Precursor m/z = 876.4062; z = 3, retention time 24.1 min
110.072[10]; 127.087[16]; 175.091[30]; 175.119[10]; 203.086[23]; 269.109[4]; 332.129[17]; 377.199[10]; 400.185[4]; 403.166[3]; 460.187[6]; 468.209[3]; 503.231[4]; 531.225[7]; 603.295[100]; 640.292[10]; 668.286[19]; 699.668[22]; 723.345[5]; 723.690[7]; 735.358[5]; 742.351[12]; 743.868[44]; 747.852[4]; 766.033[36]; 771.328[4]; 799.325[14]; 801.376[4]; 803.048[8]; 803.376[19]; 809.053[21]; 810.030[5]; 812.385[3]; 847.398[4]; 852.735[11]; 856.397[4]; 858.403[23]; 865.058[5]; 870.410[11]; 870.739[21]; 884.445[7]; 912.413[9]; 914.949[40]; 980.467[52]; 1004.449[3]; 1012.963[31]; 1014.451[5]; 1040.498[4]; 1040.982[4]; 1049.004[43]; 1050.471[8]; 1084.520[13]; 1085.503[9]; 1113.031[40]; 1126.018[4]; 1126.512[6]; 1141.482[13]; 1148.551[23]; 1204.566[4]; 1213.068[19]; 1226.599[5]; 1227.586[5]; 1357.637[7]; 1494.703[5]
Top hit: AMEAGAHMINDQWGLQRDPEMAR
Est. probability: 99%
Molecular formula: C109H171N35O35S3
Monoisotopic mass: 2626.1839 Da
Matched intensity: 79%
Organism: Acididesulfobacillus acetoxydans
Neutral mass: 2626.197 Da
Order not fixed by the main ion series: A1-M2, Q12-D18, P19-E20, M21-A22
Interpreted peaks: 110.072: immonium H; 175.091: a2; 175.119: y1; 203.086: b2; 269.109: HM internal; 332.129: b3; 377.199: y3; 403.166: b4; 460.187: b5; 503.231: a6; 531.225: b6; 603.295: y5; 640.292: a7; 668.286: b7; 735.358: y12-NH3 2+; 743.868: y12 2+; 766.033: y20 3+; 771.328: a8; 799.325: b8; 801.376: y13 2+; 809.053: y21 3+; 858.403: y14 2+; 870.410: prec-H2O 3+; 870.739: prec-NH3 3+; 912.413: b9; 914.949: y15 2+; 980.467: y16 2+; 1004.449: b18-NH3 2+; 1012.963: b18 2+; 1049.004: y17 2+; 1084.520: y18 2+; 1113.031: y19 2+; 1126.018: b20 2+; 1126.512: b20 2+ 13C; 1141.482: b11; 1148.551: y20 2+; 1213.068: y21 2+

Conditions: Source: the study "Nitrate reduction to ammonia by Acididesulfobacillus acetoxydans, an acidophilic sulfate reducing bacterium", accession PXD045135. The sample was prepared from Acididesulfobacillus acetoxydans. Sample details: strain: DSM 29876; material: cells; medium: anoxic basal medium with glycerol and yeast extract; time: mid-exponential phase; treatment: nitrate as electron acceptor (20 mM nitrate). Digested with trypsin. Setup: Orbitrap Exploris 480, HCD.